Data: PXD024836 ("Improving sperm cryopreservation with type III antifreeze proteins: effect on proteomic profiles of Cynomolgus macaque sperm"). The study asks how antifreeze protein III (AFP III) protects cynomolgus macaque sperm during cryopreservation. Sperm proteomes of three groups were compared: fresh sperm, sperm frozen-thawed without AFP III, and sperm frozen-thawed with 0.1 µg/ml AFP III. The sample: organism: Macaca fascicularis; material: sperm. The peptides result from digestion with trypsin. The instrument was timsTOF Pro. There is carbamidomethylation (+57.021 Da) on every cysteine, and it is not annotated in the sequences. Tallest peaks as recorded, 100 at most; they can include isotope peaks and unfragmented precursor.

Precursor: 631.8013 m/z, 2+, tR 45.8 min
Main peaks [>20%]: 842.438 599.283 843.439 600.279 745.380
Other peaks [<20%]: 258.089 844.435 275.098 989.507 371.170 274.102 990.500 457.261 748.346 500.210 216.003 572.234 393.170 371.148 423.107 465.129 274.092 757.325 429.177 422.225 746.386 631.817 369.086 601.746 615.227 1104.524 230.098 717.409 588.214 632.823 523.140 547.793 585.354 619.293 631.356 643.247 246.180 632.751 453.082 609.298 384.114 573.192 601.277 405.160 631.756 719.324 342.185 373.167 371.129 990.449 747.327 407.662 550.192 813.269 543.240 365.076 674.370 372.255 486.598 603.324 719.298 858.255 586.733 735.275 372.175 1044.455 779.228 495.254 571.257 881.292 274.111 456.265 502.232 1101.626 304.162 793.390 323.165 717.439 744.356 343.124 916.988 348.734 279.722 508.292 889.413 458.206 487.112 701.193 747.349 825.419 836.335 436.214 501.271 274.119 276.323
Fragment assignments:
585.354: y5
745.380: y6 +C
842.438: y7 +P
989.507: y8 +F
495.254: y8++
1104.524: y9 +D
274.102: b3 +SAD
825.419: y7-NH3
500.210: b5-H2O
371.170: int. PCL
599.283: int. PCLLD
372.175: int. PCL iso1
746.386: y6 iso1
843.439: y7 iso1
Candidate: SADFPCLLDPK (firm, 99%)
PTMs: only the fixed ones
Chemical formula: C56H87N13O18S
Mass error: -10.5 ppm
Explained intensity: 41%